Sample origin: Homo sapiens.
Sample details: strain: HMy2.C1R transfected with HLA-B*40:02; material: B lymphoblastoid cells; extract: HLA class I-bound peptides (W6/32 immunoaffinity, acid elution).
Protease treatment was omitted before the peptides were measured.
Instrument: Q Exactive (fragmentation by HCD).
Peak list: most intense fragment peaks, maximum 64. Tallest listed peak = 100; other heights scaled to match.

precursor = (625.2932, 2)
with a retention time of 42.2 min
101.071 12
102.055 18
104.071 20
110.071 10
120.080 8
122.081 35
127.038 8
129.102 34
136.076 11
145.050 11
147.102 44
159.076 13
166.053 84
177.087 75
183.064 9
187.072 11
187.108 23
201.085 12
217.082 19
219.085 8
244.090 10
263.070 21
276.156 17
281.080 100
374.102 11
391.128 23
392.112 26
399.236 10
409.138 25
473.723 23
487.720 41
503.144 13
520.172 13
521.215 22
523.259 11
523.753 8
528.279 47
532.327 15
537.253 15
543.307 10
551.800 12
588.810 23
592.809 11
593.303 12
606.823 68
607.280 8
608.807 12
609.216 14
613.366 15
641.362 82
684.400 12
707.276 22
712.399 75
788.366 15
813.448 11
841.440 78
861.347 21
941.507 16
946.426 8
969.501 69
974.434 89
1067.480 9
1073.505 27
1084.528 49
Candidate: REIEIAEQDM[Oxidation] - confident, 99%
Modifications: oxidation on M10
Elemental formula: C50H84N14O21S
Monoisotopic mass: 1248.5656 Da
Intensity explained: 50%
Backbone bonds with an ion: 7 of 9
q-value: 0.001
Species: Homo sapiens
Neutral mass: 1248.572 Da
Marked peaks:
166.053 → y1+
281.080 → y2+
409.138 → y3+
609.216 → y5+
399.236 → b3+
528.279 → b4+
641.362 → b5+
712.399 → b6+
841.440 → b7+
969.501 → b8+
1084.528 → b9+
217.082 → y2-CH4SO+
263.070 → y2-H2O+
391.128 → y3-H2O+
392.112 → y3-NH3+
520.172 → y4-H2O+
946.426 → y8-H2O+
613.366 → a5+
684.400 → a6+
813.448 → a7+
941.507 → a8+
201.085 → internal AE
101.071 → Imm-Q
102.055 → Imm-E